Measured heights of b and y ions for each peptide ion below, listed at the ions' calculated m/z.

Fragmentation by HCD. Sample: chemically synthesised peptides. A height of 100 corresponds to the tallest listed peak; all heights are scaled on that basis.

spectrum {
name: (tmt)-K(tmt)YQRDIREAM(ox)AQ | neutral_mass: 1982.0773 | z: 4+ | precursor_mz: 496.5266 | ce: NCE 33
Peak m/z  norm. int.  assignment
147.076  100.0  y1
218.114  23.3  y2
294.218  6.7  b1++
345.555  13.3  b4+++
383.898  93.3  b5+++
439.779  10.0  b3++
473.626  13.3  b7+++
516.640  16.7  b8+++
540.319  43.3  b9+++
575.343  46.7  b5++
589.331  93.3  b10+++
613.010  46.7  b11+++
834.414  10.0  y7
949.441  6.7  y8
}

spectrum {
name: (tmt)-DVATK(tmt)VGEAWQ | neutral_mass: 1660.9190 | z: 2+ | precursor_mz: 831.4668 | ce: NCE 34
Peak m/z  norm. int.  assignment
147.076  15.0  y1
333.156  13.0  y2
345.197  52.0  b1
404.193  1.0  y3
444.266  22.0  b2
487.308  32.0  b5++
515.303  16.0  b3
536.842  26.0  b6++
565.353  15.0  b7++
629.874  100.0  b8++
665.393  79.0  b9++
689.325  1.0  y6
758.432  36.0  b10++
973.608  5.0  b5
1046.583  3.0  y7
1072.677  4.0  b6
1129.698  2.0  b7
1147.631  4.0  y8
1218.668  5.0  y9
1258.741  5.0  b8
1317.736  4.0  y10
1329.778  4.0  b9
}

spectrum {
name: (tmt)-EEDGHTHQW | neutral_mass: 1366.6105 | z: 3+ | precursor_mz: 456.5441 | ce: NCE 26
Peak m/z  norm. int.  assignment
205.097  45.0  y1
333.156  14.0  y2
354.664  12.0  y5++
359.213  10.0  b1
383.175  20.0  y6++
399.185  26.0  b5++
449.709  18.0  b6++
488.255  24.0  b2
518.238  97.0  b7++
571.262  10.0  y4
582.268  100.0  b8++
603.282  88.0  b3
660.304  58.0  b4
797.363  18.0  b5
898.410  48.0  b6
}

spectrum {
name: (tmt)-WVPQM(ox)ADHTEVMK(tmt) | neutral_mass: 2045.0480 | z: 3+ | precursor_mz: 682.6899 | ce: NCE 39
Peak m/z  norm. int.  assignment
376.276  38.0  y1
416.250  50.0  b1
487.271  4.0  y6++
507.316  49.0  y2
515.318  100.0  b2
544.784  1.0  y7++
580.303  1.0  y8++
605.797  5.0  b8++
606.385  34.0  y3
612.371  1.0  b3
653.820  1.0  y9++
720.843  2.0  b10++
735.427  36.0  y4
740.429  16.0  b4
766.376  3.0  y11++
836.475  33.0  y5
887.465  1.0  b5
958.502  1.0  b6
973.534  6.0  y6
1073.529  5.0  b7
1088.561  2.0  y7
1159.598  1.0  y8
}

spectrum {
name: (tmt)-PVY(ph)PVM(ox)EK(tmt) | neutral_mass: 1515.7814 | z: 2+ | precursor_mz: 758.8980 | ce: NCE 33
Peak m/z  norm. int.  assignment
327.223  3.0  b1
376.276  74.0  y1
426.291  70.0  b2
505.318  28.0  y2
652.354  12.0  y3
669.321  100.0  b3
848.475  41.0  y5
865.442  15.0  b5
1012.478  5.0  b6
1091.505  11.0  y6
1141.520  8.0  b7
}

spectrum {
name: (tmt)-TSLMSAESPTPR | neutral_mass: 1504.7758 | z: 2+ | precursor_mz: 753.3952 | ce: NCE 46
Peak m/z  norm. int.  assignment
175.119  58.2  y1
272.172  65.5  y2
331.218  65.5  b1
373.219  3.6  y3
418.250  100.0  b2
470.272  23.6  y4
531.334  94.5  b3
557.304  50.9  y5
662.374  74.6  b4
686.347  3.6  y6
749.406  70.9  b5
757.384  5.5  y7
820.444  36.4  b6
844.416  10.9  y8
949.486  32.7  b7
975.456  9.1  y9
1036.518  9.1  b8
1088.541  3.6  y10
1175.573  5.5  y11
}

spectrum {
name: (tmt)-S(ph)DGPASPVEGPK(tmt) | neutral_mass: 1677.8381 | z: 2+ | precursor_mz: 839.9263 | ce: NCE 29
Peak m/z  norm. int.  assignment
376.276  24.0  y1
397.169  26.0  b1
473.328  41.0  y2
512.195  68.0  b2
530.350  100.0  y3
569.217  23.0  b3
659.393  41.0  y4
737.307  16.0  b5
758.461  9.0  y5
824.339  16.0  b6
855.514  99.0  y6
942.546  27.0  y7
1020.460  13.0  b8
1110.636  14.0  y9
1149.503  17.0  b9
1167.657  64.0  y10
1282.684  13.0  y11
}

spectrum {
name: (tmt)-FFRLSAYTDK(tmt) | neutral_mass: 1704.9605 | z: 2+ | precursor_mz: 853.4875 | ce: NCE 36
Peak m/z  norm. int.  assignment
376.276  100.0  y1
377.239  9.0  b1
491.303  8.0  y2
524.307  6.0  b2
591.838  1.0  y8++
592.350  9.0  y3
665.372  5.0  y9++
665.853  13.0  b9++
680.408  10.0  b3
755.414  7.0  y4
826.451  5.0  y5
880.524  2.0  b5
913.483  8.0  y6
951.561  1.0  b6
1026.567  7.0  y7
1114.625  2.0  b7
1215.672  2.0  b8
1330.699  33.0  b9
}

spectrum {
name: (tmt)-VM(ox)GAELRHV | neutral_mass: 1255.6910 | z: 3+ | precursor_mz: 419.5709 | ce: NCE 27
Peak m/z  norm. int.  assignment
118.086  20.0  y1
255.145  10.0  y2
262.669  38.0  y4++
327.190  13.0  y5++
329.239  37.0  b1
362.709  9.0  y6++
391.219  6.0  y7++
411.246  27.0  y3
464.737  4.0  y8++
476.274  12.0  b2
501.784  43.0  b7++
524.330  59.0  y4
533.295  100.0  b3
570.313  63.0  b8++
604.333  21.0  b4
653.373  70.0  y5
724.410  5.0  y6
733.375  15.0  b5
781.432  11.0  y7
}

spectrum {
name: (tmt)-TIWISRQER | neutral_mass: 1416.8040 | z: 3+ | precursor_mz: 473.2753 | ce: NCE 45
Peak m/z  norm. int.  assignment
175.119  66.1  y1
304.162  8.1  y2
331.218  100.0  b1
338.180  1.6  y5++
394.722  3.2  y6++
432.220  16.1  y3
444.302  93.6  b2
487.762  6.5  y7++
544.304  6.5  y8++
630.381  22.6  b3
675.353  1.6  y5
743.465  3.2  b4
788.437  3.2  y6
830.497  1.6  b5
}

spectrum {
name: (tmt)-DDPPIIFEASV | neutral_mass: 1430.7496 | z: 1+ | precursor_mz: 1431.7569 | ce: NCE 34
Peak m/z  norm. int.  assignment
345.197  10.0  b1
460.224  100.0  b2
557.277  8.0  b3
654.330  4.0  b4
767.414  12.0  b5
880.498  8.0  b6
972.540  4.0  y9
1027.566  3.0  b7
1156.609  3.0  b8
1227.646  1.0  b9
}

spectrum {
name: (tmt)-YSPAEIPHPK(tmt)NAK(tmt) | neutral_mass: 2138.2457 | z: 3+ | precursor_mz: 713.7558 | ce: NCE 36
Peak m/z  norm. int.  assignment
376.276  11.0  y1
393.234  21.0  b1
447.313  7.0  y2
480.266  23.0  b2
508.337  100.0  y5++
561.356  7.0  y3
562.801  4.0  b8++
576.866  4.0  y6++
625.393  36.0  y7++
648.355  8.0  b4
746.456  2.0  y9++
777.398  50.0  b5
789.956  4.0  b10++
830.501  16.0  y11++
846.977  3.0  b11++
874.017  8.0  y12++
890.482  42.0  b6
918.614  4.0  y4
987.535  5.0  b7
1015.666  36.0  y5
1124.594  16.0  b8
1152.725  5.0  y6
1249.778  18.0  y7
}

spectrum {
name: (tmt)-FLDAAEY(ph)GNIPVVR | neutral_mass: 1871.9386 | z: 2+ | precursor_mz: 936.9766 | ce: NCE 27
Peak m/z  norm. int.  assignment
175.119  27.0  y1
274.187  10.0  y2
373.256  2.0  y3
377.239  20.0  b1
470.309  59.0  y4
490.323  22.0  b2
583.393  8.0  y5
605.350  100.0  b3
676.387  19.0  b4
747.424  12.0  b5
754.457  4.0  y7
876.466  13.0  b6
997.487  13.0  y8
1119.496  4.0  b7
1126.529  6.0  y9
1197.566  16.0  y10
1268.604  59.0  y11
1290.561  9.0  b9
1383.630  11.0  y12
1403.645  33.0  b10
1496.714  10.0  y13
1698.834  6.0  b13
}

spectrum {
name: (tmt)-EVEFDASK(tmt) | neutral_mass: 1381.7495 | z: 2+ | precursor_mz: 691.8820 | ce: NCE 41
Peak m/z  norm. int.  assignment
359.213  100.0  b1
376.276  31.0  y1
458.281  36.0  b2
463.308  31.0  y2
534.345  66.0  y3
587.324  57.0  b3
649.372  20.0  y4
734.392  14.0  b4
796.440  22.0  y5
849.419  70.0  b5
920.456  14.0  b6
925.483  15.0  y6
1007.488  7.0  b7
1024.551  13.0  y7
}